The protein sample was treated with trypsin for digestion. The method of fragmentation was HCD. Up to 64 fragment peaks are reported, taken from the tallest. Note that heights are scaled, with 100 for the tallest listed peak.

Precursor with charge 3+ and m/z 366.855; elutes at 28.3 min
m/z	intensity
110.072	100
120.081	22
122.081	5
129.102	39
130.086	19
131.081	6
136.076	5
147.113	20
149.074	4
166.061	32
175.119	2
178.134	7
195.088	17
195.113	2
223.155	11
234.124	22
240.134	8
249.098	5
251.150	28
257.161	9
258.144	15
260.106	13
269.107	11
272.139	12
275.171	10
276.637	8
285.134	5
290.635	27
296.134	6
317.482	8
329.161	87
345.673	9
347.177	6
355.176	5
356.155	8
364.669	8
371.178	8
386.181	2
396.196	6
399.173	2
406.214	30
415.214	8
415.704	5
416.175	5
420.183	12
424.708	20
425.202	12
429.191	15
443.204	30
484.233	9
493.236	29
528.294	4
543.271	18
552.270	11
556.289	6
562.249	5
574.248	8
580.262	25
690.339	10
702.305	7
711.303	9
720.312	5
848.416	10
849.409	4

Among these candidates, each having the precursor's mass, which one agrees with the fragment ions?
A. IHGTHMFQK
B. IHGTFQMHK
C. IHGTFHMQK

C. Matched b and y fragment ions: 9 for A, 12 for B and 14 for C.

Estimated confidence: confident
Labelled peaks: 110.07 [Imm-H], 120.08 [Imm-F], 129.10 [y1-H2O], 130.09 [y1-NH3], 147.11 [y1], 195.09 [int. HG], 223.16 [a2], 251.15 [b2], 257.16 [y2-H2O], 258.14 [y2-NH3], 260.11 [int. MQ], 269.11 [int. HM], 272.14 [y4 2+], 275.17 [y2], 285.13 [int. FH], 296.13 [int. HGT], 329.16 [y8 3+], 345.67 [y5 2+], 347.18 [b6 2+], 386.18 [int. TFH], 396.20 [y6 2+], 406.21 [y3], 415.70 [y7-H2O 2+], 416.18 [int. FHM], 424.71 [y7 2+], 443.20 [int. HGTF], 484.23 [y8-H2O 2+], 493.24 [y8 2+], 528.29 [a5], 543.27 [y4], 556.29 [b5], 690.34 [y5], 848.42 [y7]